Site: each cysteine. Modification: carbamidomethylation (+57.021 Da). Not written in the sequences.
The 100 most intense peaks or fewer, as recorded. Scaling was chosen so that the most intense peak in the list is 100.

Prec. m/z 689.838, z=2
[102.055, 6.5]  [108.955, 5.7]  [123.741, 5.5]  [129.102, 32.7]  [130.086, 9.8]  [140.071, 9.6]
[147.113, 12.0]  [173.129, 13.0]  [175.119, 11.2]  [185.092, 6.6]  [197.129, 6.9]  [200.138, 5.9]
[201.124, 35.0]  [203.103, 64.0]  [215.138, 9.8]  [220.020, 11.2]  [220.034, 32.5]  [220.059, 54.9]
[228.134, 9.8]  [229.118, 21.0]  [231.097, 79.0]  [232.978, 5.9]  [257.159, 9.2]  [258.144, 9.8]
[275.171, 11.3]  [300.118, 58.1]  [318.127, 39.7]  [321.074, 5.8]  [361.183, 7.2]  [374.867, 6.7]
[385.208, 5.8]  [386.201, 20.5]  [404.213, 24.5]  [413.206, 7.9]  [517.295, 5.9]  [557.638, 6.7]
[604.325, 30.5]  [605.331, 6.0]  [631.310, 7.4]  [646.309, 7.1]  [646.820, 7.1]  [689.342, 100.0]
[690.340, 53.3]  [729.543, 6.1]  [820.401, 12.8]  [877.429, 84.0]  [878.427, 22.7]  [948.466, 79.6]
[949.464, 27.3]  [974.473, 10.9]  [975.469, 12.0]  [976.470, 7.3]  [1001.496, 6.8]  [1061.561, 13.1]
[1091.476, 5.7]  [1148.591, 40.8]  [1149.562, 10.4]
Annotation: 147.113 (y1), 275.171 (y2), 404.213 (y3), 517.295 (y4), 604.325 (y5), 820.401 (y7), 877.429 (y8), 948.466 (y9), 1061.561 (y10), 1148.591 (y11), 231.097 (b2), 318.127 (b3), 646.309 (b7), 975.469 (b10), 129.102 (y1-H2O), 130.086 (y1-NH3), 257.159 (y2-H2O), 258.144 (y2-NH3), 386.201 (y3-H2O), 300.118 (b3-H2O), 413.206 (b4-H2O), 203.103 (a2), 173.129 (int(SL-CO)), 201.124 (int(SL)), 102.055 (imm E), 605.331 (y5 13C), 878.427 (y8 13C), 949.464 (y9 13C), 976.470 (b10 13C)
Leading candidate: TESLAGSESIEQK
Estimated probability: 99%
PTMs: none; Chemical formula: C56H95N15O25; Backbone bonds with an ion: 11 of 12; Source protein: Stretchin-Mlck, isoform U (Strn-Mlck, A0A0B4KG35); Protein's organism: Drosophila melanogaster; Neutral mass: 1377.661 Da

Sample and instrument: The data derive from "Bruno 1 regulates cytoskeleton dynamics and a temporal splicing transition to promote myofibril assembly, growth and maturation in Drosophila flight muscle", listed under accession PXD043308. The specimen is from Drosophila melanogaster. The study examines how the CELF family RNA-binding protein Bruno 1 (Bru1) controls myofibril assembly, growth and maturation and a developmental splicing transition in Drosophila indirect flight muscle. Whole-proteome label-free mass spectrometry compared control (w1118) and bru1 mutant (bru1M2) flight muscle at 72 h after puparium formation and in 1-day adults, with 4 biological replicates per genotype, alongside mRNA-Seq. Conditions of this sample: material: flight muscle. Proteolysis: trypsin. Mass spectrometer Q Exactive HF, fragmentation HCD.